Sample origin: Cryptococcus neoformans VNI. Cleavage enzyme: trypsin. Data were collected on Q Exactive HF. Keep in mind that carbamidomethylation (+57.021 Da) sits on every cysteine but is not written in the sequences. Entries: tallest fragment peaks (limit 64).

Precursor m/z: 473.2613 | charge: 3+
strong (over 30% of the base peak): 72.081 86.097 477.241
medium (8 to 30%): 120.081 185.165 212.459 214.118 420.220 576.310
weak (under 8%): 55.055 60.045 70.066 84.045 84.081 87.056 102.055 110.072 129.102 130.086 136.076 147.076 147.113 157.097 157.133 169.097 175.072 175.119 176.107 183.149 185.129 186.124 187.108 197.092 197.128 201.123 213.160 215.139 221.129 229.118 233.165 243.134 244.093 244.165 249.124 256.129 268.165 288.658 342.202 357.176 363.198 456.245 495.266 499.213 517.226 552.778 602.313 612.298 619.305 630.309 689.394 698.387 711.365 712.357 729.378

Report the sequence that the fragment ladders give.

The precursor m/z of 473.2613 at charge 3+ translates to a neutral mass of 1416.762 Da.

y ladder, read from the C-terminal end, beginning with water plus a proton (19.018):
y1 175.119: +156.101 = R
y3 363.198: +188.079 = a gap (could be G + M, or S + T, in either order)
y4 420.220: +57.022 = G
y5 477.241: +57.021 = G
y6 576.310: +99.069 = V
y7 689.394: +113.084 = L/I
MH+ exceeds the last y ion by 728.38, corresponding to unidentified residues

b ladder, starting at 1.007 for a proton, read from the N-terminus:
b2 175.072: +174.065 = tentatively S + S
b(n) 517.226: +342.154 = unidentified residues
b(n) 630.309: +113.083 = L/I
b(n) 729.378: +99.069 = V

Partial sequence: (174.065 Da)(342.154 Da)LVLVGG(188.079 Da)R. Any L could be I.

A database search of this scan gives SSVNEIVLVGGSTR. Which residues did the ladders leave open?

174.065: SS, 174.064 by calculation
342.154: VNE, 342.154 by calculation
188.079: ST, 188.080 by calculation
The peptide's calculated mass is 1416.757 Da.

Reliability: very strong
Ions assigned:
72.081: imm(V)
86.097: imm(L/I)
477.241: y5
576.310: y6
420.220: y4
185.165: int IV-CO
214.118: int VN
213.160: int IV
175.119: y1
129.102: int VG-CO
689.394: y7
186.124: int VN-CO
630.309: b6
187.108: int SV
729.378: b7
215.139: int EI-CO
517.226: b5
357.176: int NEI
288.658: y6(2+)
243.134: int EI
711.365: b7-H2O
244.093: int NE
147.076: a2
602.313: a6
169.097: int SV-H2O
175.072: b2
456.245: int VNEI
157.097: int VG
612.298: b6-H2O
102.055: imm(E)
84.045: imm(E-H2O)
342.202: int EIV
363.198: y3
60.045: a1
256.129: b3-H2O
87.056: imm(N)
499.213: b5-H2O
712.357: b7-NH3